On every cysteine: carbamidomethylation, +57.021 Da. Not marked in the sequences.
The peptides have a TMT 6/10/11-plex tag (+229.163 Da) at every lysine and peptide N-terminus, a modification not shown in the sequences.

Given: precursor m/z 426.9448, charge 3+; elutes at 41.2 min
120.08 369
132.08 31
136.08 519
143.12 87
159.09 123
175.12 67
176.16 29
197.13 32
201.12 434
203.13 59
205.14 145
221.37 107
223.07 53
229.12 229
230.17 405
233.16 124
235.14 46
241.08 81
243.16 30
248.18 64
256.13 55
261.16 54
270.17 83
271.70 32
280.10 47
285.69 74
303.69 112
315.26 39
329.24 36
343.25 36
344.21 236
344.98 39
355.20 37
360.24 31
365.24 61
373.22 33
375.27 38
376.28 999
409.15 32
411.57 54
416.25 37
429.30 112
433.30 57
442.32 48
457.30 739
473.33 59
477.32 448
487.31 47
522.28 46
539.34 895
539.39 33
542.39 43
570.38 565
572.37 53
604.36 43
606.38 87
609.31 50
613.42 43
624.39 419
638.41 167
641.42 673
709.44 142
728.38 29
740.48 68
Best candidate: NLLAVYK
Confidence: 99%
Mods: only the fixed ones | Formula: C55[13C]8H105N11[15N]2O14 | Explained intensity: 61% | Bonds covered: 6 of 6 | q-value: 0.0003 | Source protein: Chaperone protein HtpG (htpG, A0ABX6NKX9) | Location: 587-593 | Order not fixed by the main ion series: none
Fragment ions:
120.08 369 ?
132.08 31 ?
136.08 519 Imm-Y
143.12 87 ?
159.09 123 ?
175.12 67 ?
176.16 29 ?
197.13 32 ?
201.12 434 ?
203.13 59 ?
205.14 145 ?
221.37 107 ?
223.07 53 ?
229.12 229 ?
230.17 405 whole tag
233.16 124 ?
235.14 46 ?
241.08 81 ?
243.16 30 ?
248.18 64 ?
256.13 55 ?
261.16 54 ?
270.17 83 y2(2+)
271.70 32 ?
280.10 47 ?
285.69 74 ?
303.69 112 ?
315.26 39 ?
329.24 36 ?
343.25 36 ?
344.21 236 b1
344.98 39 ?
355.20 37 ?
360.24 31 ?
365.24 61 ?
373.22 33 ?
375.27 38 ?
376.28 999 y1
409.15 32 ?
411.57 54 ?
416.25 37 ?
429.30 112 a2
433.30 57 ?
442.32 48 ?
457.30 739 b2
473.33 59 ?
477.32 448 ?
487.31 47 ?
522.28 46 ?
539.34 895 y2
539.39 33 ?
542.39 43 a3
570.38 565 b3
572.37 53 ?
604.36 43 ?
606.38 87 ?
609.31 50 ?
613.42 43 a4
624.39 419 b4-NH3
638.41 167 y3
641.42 673 b4
709.44 142 y4
728.38 29 ?
740.48 68 b5

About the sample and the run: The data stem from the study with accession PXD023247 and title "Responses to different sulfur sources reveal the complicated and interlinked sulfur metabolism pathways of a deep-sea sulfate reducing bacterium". Sample organism: Oceanidesulfovibrio marinus. Sample conditions: run type: fraction series; strain: CS1; material: cells. The protease used was trypsin. Spectra were acquired by HCD fragmentation; the instrument was Q Exactive Plus.